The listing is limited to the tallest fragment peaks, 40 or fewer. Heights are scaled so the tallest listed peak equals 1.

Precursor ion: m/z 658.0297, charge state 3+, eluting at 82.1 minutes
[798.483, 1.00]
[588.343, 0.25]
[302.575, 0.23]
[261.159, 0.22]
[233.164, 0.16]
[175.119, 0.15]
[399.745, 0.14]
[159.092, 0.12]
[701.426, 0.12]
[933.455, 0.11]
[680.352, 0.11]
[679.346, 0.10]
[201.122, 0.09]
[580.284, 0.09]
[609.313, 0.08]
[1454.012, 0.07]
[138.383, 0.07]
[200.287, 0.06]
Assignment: FLVTLDEDLQPLTVNVR
Match confidence: 90%
Precursor error: -0.2 ppm
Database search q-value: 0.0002
Annotation: 798.483 is y7, 588.343 is y5, 261.159 is b2, 233.164 is a2, 175.119 is y1, 399.745 is y7^2, 701.426 is y6, 933.455 is b8, 201.122 is VT internal

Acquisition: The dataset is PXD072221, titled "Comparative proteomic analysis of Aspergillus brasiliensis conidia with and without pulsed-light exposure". The biological material was derived from Aspergillus brasiliensis CBS 101740. Shotgun proteomics compared Aspergillus brasiliensis conidia exposed to a high-fluence pulsed-light treatment (xenon lamp) with untreated conidia, to assess molecular alterations such as oxidative damage. Four biological replicates per condition, label-free. The sample: strain: CBS 101740; material: conidia; treatment: untreated control; dose: 0 J/cm2. Digest: trypsin. Acquisition instrument: Q Exactive HF.